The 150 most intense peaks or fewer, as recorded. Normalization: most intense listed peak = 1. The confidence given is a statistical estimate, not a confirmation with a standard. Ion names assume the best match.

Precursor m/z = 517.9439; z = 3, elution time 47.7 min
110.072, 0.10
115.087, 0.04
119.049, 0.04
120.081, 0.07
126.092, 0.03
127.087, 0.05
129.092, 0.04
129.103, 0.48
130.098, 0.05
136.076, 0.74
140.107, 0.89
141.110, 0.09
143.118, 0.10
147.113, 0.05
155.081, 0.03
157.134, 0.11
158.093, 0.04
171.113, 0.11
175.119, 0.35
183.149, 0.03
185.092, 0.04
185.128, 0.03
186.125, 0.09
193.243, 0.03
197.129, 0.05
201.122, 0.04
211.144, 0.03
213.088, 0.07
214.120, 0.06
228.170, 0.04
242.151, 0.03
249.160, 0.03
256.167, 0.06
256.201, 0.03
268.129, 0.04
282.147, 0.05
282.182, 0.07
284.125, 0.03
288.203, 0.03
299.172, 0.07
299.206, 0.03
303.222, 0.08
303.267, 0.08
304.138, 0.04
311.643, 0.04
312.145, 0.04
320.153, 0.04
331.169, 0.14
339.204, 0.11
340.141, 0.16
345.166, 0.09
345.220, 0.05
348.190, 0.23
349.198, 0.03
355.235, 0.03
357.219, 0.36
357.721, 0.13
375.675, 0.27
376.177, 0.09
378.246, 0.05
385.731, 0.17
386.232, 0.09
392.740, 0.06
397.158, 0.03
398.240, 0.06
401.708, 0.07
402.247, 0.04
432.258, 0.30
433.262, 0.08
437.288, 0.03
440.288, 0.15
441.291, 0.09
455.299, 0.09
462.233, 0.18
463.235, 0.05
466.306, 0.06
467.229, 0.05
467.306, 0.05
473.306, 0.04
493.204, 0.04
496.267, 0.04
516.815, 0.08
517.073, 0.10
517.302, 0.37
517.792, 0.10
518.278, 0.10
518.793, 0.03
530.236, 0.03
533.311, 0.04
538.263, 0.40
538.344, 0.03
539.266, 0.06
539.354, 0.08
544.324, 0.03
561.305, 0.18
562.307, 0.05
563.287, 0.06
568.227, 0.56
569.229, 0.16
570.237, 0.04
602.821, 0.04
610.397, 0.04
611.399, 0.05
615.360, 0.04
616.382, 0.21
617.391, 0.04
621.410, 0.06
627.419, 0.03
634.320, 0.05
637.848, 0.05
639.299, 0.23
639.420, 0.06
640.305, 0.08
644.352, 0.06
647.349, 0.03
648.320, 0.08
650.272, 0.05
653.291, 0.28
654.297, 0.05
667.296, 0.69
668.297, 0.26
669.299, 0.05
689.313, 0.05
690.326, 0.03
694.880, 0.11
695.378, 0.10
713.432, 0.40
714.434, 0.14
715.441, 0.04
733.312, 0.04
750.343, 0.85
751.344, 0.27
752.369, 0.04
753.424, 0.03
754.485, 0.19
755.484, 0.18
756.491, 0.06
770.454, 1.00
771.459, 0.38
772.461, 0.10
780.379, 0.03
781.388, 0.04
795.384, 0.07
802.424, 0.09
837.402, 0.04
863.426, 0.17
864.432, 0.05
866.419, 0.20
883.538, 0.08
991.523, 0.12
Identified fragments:
136.076,Y immonium
158.093,y1-NH3
175.119,y1
284.125,internal PDA
331.169,b2-NH3
348.190,b2
375.675,y6^2
376.177,y6^2 13C
392.740,b6-H2O^2
398.240,internal K(prop)NV
455.299,internal NVKL
462.233,b3
463.235,b3 13C
467.229,y3
496.267,y8^2
533.311,a4
538.263,y4
539.266,y4 13C
561.305,b4
562.307,b4 13C
602.821,y10^2
653.291,y5
654.297,y5 13C
694.880,y11^2
695.378,y11^2 13C
733.312,y6-NH3
750.343,y6
751.344,y6 13C
863.426,y7
864.432,y7 13C
991.523,y8
Plausible peptides:
  YK(prop)NVKLPDAYER	0.90
Modifications: propionylation on K2
Chemical formula: C71H110N18O21
Precursor mass error: +0.4 ppm
Intensity explained: 29%
Bonds covered: 10 of 11
From protein: Glucose-6-phosphate 1-dehydrogenase (G6PD, P11413)
Residues: 428-439

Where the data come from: Organism: Homo sapiens. Conditions of this sample: strain: U2OS; material: cells (histone gel bands from total extract). Enzyme used for proteolysis: trypsin. Spectra were recorded on Q Exactive HF using HCD fragmentation.